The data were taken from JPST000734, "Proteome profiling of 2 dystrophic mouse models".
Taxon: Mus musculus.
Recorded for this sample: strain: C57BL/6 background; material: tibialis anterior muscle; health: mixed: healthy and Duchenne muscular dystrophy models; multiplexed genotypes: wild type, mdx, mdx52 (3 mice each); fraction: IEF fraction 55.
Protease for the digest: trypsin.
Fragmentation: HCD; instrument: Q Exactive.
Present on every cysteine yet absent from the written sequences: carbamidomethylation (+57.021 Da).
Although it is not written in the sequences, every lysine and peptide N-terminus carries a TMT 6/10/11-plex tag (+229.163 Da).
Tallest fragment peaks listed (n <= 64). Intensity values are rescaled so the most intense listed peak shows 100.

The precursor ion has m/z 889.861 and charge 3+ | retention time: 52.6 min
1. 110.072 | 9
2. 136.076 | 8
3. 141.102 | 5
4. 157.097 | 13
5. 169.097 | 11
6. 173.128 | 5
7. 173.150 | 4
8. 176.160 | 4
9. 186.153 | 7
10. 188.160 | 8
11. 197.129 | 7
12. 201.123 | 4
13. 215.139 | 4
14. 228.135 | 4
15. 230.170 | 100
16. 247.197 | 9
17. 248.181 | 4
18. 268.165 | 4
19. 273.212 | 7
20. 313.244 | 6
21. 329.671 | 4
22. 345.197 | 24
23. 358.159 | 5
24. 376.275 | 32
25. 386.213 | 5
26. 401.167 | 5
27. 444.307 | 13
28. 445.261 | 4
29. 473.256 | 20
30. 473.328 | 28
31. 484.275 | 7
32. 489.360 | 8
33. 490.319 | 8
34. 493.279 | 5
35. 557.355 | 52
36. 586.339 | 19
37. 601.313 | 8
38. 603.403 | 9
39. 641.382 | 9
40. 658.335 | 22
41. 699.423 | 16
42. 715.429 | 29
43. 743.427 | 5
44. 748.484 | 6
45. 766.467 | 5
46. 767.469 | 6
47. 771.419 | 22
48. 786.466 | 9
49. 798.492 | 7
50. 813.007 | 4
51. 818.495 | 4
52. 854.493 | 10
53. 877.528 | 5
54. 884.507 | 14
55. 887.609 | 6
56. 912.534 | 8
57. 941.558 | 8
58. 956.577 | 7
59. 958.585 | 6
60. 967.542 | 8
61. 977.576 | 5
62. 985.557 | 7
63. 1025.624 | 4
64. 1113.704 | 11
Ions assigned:
y1 376.275
y2 490.319
y4 715.429
y5 786.466
b1 345.197
b2 473.256
b3 586.339
b4 699.423
b5 798.492
b6 912.534
b7 1025.624
b9(2+) 748.484
b10(2+) 813.007
b11(2+) 877.528
b12(2+) 941.558
a2 445.261
whole tag 230.170
Peptide call: DQLIVNLLKEEQAPQNK
ID confidence: confident, 99%
PTMs: only the fixed ones | Molecular formula: C110[13C]12H206N27[15N]3O35 | Calculated monoisotopic mass: 2666.5576 Da | Explained intensity: 42% | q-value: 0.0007 | From protein: L-lactate dehydrogenase A chain (Ldha, P06151) | Location: 6-22 | Order not fixed by the main ion series: L8-K9, P14-Q15